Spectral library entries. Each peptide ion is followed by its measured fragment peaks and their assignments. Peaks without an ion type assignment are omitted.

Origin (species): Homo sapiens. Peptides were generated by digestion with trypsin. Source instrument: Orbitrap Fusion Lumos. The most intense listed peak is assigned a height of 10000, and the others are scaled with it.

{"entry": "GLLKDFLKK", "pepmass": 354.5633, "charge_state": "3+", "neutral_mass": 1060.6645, "MZ": [120.08,129.10,130.09,143.12,147.11,171.11,235.11,242.19,244.13,257.20,258.18,263.10,268.18,275.21,297.86,335.56,357.21,376.19,380.74,381.23,388.29,389.75,437.28,446.29,504.28,527.32,535.36,632.38,650.39,674.39,778.49], "height": [1265,10000,1182,9052,1744,1001,237,1311,281,350,164,791,593,1230,182,578,414,385,226,695,650,1386,184,2251,501,436,768,693,3441,177,1433], "ion": ["imm(F)","y1-H2O","y1-NH3","a2","y1","b2","internal DF-CO","internal LK","internal KD","y2-H2O","y2-NH3","internal DF","y4^2","y2","y7^3","y8^3","internal LKD","internal DFL","y6-H2O^2","y6-NH3^2","y3","y6^2","y7-H2O^2","y7^2","internal LKDF","b5","y4","y5-H2O","y5","b6","y6"]}
Conf.: almost certain, 99%